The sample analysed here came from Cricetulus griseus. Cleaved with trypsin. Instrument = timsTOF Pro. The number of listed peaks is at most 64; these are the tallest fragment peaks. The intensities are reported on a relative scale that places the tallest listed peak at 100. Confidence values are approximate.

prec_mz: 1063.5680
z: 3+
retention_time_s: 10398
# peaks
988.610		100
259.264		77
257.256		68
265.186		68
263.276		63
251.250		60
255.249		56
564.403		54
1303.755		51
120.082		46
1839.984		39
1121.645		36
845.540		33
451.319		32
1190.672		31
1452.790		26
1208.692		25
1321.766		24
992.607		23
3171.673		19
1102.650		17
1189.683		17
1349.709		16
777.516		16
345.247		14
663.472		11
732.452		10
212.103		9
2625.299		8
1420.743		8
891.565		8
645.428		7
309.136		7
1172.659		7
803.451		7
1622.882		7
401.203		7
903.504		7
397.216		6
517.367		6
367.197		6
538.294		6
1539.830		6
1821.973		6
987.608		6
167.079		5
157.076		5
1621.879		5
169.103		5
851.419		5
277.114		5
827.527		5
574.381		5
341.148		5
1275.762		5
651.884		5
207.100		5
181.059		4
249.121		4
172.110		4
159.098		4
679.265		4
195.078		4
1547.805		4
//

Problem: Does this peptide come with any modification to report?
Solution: Yes, namely a TMTpro tag on the N-terminus, carbamidomethylation on C15 and a TMTpro tag on K23.

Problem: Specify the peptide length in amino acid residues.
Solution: It contains 23 residues.

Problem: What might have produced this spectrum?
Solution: (+304.21)-LVQSLFESIMSTQAC(+57.02)SNPNNVLK(+304.21) [very high, 99%]

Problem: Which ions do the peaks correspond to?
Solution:
988.610 → y6
564.403 → y2
1303.755 → b9-H2O
120.082 → imm F
1839.984 → b14
1121.645 → b7
845.540 → b5
451.319 → y1
1190.672 → b8-H2O
1452.790 → b10
1208.692 → b8
1321.766 → b9
992.607 → b6
1102.650 → y7
1189.683 → y8
1349.709 → y9
777.516 → y4
663.472 → y3
732.452 → b4
212.103 → internal NP
2625.299 → b21
1420.743 → y10
891.565 → y5
645.428 → b3
1172.659 → y8-NH3
1622.882 → b12-H2O
517.367 → b2
538.294 → internal PNNVL
1539.830 → b11
1821.973 → b14-H2O
827.527 → b5-H2O

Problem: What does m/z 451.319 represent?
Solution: m/z 451.319 = y1; the last residue (K), charge 1+.

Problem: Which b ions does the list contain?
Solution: b2, b3, b4, b5, b6, b7, b8, b9, b10, b11, b14 and b21.